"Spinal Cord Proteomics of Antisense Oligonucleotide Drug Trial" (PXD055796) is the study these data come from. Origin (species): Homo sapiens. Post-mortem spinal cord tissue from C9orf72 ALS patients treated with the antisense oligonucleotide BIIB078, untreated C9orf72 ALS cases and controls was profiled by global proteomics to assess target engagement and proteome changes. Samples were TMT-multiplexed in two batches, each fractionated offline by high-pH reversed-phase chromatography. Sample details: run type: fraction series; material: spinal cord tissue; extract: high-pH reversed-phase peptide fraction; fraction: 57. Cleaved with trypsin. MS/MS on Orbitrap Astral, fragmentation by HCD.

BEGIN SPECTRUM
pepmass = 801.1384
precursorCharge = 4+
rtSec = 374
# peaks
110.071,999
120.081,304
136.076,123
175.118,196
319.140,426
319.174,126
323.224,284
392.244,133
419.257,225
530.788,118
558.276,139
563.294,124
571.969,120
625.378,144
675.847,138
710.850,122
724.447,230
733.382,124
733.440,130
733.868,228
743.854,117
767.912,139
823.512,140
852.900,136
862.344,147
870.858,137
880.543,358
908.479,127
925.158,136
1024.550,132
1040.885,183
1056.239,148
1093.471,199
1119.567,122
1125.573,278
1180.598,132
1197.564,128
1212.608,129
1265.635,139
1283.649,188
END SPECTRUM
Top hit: [TMTpro]-NFQDFDC[Carbamidomethyl]QEHDIETTHGVVHVTIR
Estimated probability: 90%
Modifications: a TMTpro tag on the N-terminus and carbamidomethylation on C7
Monoisotopic mass: 3200.5270 Da
Precursor mass error: -0.8 ppm
Bonds covered: 8 of 23
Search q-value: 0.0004
Protein: Protein NDRG3 (NDRG3, Q9UGV2)
Location: 24-47
Stretches of unproven order: F2-E9, H10-D11, I12-H16, H20-I23
Peaks accounted for: [(110.071, "Imm-H"), (120.081, "Imm-F"), (175.118, "y1+"), (419.257, "b1+"), (571.969, "y15+++"), (625.378, "y5+"), (724.447, "y6+"), (823.512, "y7+"), (862.344, "b11-NH3++"), (870.858, "b11++"), (880.543, "y8+")]